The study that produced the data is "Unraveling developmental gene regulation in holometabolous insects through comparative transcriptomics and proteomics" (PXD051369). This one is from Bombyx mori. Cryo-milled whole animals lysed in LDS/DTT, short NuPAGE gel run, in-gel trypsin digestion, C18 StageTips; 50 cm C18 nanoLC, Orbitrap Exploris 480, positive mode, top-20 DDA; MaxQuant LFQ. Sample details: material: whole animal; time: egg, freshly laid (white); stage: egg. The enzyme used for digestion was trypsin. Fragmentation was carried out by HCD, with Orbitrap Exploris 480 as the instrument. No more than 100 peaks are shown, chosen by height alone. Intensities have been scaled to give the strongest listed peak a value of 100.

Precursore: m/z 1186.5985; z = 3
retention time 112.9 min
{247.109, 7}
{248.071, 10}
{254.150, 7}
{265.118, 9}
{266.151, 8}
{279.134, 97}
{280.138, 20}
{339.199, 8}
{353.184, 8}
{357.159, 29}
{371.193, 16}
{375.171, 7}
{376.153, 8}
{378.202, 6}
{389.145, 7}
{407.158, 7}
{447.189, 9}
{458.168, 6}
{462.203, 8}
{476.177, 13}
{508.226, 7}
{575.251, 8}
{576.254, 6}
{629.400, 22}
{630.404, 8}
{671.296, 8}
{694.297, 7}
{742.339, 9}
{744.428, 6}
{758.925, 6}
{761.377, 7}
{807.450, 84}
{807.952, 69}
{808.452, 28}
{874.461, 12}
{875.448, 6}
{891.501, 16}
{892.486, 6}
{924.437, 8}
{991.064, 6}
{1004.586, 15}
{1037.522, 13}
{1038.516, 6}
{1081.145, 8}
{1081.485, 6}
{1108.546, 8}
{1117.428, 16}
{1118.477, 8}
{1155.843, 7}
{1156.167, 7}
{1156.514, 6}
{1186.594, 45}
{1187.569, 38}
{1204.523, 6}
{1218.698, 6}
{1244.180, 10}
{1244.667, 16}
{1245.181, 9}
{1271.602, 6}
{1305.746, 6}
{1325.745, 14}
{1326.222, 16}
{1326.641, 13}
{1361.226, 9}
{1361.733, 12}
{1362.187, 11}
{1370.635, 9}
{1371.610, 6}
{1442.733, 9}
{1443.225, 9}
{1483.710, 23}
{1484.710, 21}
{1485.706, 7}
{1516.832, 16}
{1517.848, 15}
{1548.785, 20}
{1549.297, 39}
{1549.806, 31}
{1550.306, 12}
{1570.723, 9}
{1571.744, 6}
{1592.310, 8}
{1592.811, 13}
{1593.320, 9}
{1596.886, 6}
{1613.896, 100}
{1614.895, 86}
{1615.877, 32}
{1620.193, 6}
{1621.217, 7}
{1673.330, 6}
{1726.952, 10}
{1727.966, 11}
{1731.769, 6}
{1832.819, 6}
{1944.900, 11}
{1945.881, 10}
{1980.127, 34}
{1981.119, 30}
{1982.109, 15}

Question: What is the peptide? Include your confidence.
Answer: {"LTC[+57.0215]SPDYAYGQQGHPGVIPPNSTLIFDVELLR": 0.99}

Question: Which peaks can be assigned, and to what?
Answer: 248.071 (internal C[+57.0215]S), 254.150 (internal PGV), 357.159 (b3-H2O), 375.171 (b3), 376.153 (internal PDY), 447.189 (internal PDYA), 462.203 (b4), 629.400 (y5), 630.404 (y5 isotope), 744.428 (y6), 758.925 (y13(2+)), 807.450 (y14(2+)), 807.952 (y14(2+) isotope), 808.452 (y14(2+) 2nd isotope), 874.461 (y7-NH3), 891.501 (y7), 1004.586 (y8), 1186.594 (prec(3+)), 1218.698 (y10), 1244.180 (y23(2+)), 1305.746 (y11), 1361.226 (y25(2+)), 1361.733 (y25(2+) isotope), 1442.733 (y26(2+)), 1443.225 (y26(2+) isotope), 1516.832 (y13), 1517.848 (y13 isotope), 1548.785 (y28(2+)), 1549.297 (y28(2+) isotope), 1549.806 (y28(2+) 2nd isotope), 1550.306 (y28(2+) 3rd isotope), 1570.723 (b29-NH3(2+)), 1592.310 (y29(2+)), 1592.811 (y29(2+) isotope), 1593.320 (y29(2+) 2nd isotope), 1596.886 (y14-NH3), 1613.896 (y14), 1614.895 (y14 isotope), 1726.952 (y15), 1727.966 (y15 isotope), 1944.900 (b18), 1980.127 (y18), 1981.119 (y18 isotope), 1982.109 (y18 2nd isotope)

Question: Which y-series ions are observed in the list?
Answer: y5, y6, y7, y8, y10, y11, y13, y14, y15, y18, y23, y25, y26, y28 and y29.

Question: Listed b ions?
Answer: b3, b4 and b18.

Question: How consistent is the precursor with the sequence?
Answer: By calculation the m/z is 1186.5960, which means an error of +2.1 ppm.